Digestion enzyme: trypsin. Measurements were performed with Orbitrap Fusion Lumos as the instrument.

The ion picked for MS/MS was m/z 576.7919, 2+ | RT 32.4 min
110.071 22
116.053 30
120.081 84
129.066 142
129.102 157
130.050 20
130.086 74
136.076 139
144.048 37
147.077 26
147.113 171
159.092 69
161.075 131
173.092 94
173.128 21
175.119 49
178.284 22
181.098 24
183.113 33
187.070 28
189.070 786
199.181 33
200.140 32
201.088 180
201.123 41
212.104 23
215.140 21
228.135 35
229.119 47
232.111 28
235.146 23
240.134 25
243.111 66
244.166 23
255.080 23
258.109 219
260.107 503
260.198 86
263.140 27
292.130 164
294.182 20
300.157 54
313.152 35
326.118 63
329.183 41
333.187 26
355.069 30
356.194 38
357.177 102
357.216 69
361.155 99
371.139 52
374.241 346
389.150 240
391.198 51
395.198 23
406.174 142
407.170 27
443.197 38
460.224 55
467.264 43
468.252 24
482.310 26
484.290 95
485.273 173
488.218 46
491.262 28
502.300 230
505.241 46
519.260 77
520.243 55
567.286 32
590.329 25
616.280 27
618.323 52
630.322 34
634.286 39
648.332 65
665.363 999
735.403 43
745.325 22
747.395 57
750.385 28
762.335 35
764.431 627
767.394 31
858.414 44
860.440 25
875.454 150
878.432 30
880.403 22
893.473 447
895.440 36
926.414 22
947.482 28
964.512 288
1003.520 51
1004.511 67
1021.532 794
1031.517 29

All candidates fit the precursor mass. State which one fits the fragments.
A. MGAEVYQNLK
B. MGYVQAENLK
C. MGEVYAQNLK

A, peptide MGAEVYQNLK. Matched b and y ion counts: 14 for A, 6 for B and 7 for C.

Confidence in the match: 99%
Matched peaks: 147.113 -> y1, 260.198 -> y2, 374.241 -> y3, 502.300 -> y4, 665.363 -> y5, 333.187 -> y5^2, 764.431 -> y6, 893.473 -> y7, 964.512 -> y8, 1021.532 -> y9, 189.070 -> b2, 260.107 -> b3, 389.150 -> b4, 488.218 -> b5, 129.102 -> y1-H2O, 130.086 -> y1-NH3, 357.216 -> y3-NH3, 484.290 -> y4-H2O, 485.273 -> y4-NH3, 648.332 -> y5-NH3, 947.482 -> y8-NH3, 1003.520 -> y9-H2O, 1004.511 -> y9-NH3, 371.139 -> b4-H2O, 161.075 -> a2, 232.111 -> a3, 361.155 -> a4, 460.224 -> a5, 129.066 -> GA internal, 173.092 -> AE-CO internal, 200.140 -> NL-CO internal, 201.088 -> AE internal, 201.123 -> EV-CO internal, 228.135 -> NL internal, 229.119 -> EV internal, 235.146 -> VY-CO internal, 243.111 -> QN internal, 258.109 -> GAE internal, 263.140 -> VY internal, 292.130 -> YQ internal, 300.157 -> AEV internal, 356.194 -> QNL internal, 357.177 -> GAEV internal, 391.198 -> VYQ internal, 406.174 -> YQN internal, 505.241 -> VYQN internal, 519.260 -> YQNL internal, 520.243 -> EVYQ internal, 136.076 -> imm. Y